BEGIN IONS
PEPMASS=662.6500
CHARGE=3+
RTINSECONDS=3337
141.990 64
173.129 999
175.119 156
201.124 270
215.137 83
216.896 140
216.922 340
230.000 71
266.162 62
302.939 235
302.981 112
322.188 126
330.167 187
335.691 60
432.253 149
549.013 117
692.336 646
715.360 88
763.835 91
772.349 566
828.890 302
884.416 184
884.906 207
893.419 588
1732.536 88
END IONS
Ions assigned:
173.13,a2
175.12,y1
201.12,b2
330.17,b3
432.25,y3
692.34,y11++
763.84,y12-NH3++
772.35,y12++
828.89,y13++
884.42,y14-H2O++
884.91,y14-NH3++
893.42,y14++
First choice: TVEIC(cam)PFSFDSRDKER [highly likely]
Calculated monoisotopic mass: 1984.9313 Da | Mass error: -1.6 ppm | Explained intensity: 73% | Bonds covered: 6 of 15 | Species: Homo sapiens | Neutral mass: 1984.928 Da | Order taken from the database: T1-V2, P6-D13, K14-E15

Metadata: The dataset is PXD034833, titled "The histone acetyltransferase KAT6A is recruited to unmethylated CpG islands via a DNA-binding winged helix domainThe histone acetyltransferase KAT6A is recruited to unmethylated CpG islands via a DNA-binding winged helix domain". Sampled organism(s): Homo sapiens. Experimental condition: strain: HEK293; material: cells; extract: FLAG immunoprecipitation. Digestion enzyme: trypsin. Instrument used: Q Exactive HF. Fragmentation used: HCD.